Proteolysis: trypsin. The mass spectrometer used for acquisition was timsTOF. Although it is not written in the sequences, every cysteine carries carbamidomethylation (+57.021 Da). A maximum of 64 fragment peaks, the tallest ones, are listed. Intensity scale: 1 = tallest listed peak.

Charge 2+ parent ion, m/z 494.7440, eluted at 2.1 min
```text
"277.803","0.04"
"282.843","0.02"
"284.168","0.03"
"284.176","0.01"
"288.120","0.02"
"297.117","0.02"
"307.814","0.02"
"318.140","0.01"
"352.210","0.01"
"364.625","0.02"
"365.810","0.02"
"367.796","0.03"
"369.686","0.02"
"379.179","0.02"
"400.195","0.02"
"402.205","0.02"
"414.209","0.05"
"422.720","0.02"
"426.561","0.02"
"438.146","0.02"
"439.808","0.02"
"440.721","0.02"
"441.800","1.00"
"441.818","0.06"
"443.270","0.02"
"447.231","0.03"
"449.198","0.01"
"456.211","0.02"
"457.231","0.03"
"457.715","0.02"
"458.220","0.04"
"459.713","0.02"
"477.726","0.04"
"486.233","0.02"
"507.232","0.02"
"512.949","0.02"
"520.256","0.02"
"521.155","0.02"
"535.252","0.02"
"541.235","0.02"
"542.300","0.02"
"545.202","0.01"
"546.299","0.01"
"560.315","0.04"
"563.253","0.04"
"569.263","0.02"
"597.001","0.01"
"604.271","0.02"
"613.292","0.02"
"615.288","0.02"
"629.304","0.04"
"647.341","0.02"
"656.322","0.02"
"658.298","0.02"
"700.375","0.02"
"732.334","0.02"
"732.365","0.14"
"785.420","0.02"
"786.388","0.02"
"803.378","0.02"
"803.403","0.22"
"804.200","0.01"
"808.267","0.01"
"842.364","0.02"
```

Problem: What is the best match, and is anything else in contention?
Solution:
* GQAGDLYHK, very high

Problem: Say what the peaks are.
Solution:
  803.403 y7
  732.365 y6
  414.209 internal LYH
  560.315 y4
  284.168 y2
  447.231 y3
  457.231 y8-H2O^2
  486.233 precursor-NH3^2
  457.715 y8-NH3^2
  842.364 b8
  297.117 b4-NH3
  402.205 y7^2
  786.388 y7-NH3
  449.198 internal GDLY

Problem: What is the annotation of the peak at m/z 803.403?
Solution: For m/z 803.403, the assignment is y7: the last 7 residues (AGDLYHK), charge 1+.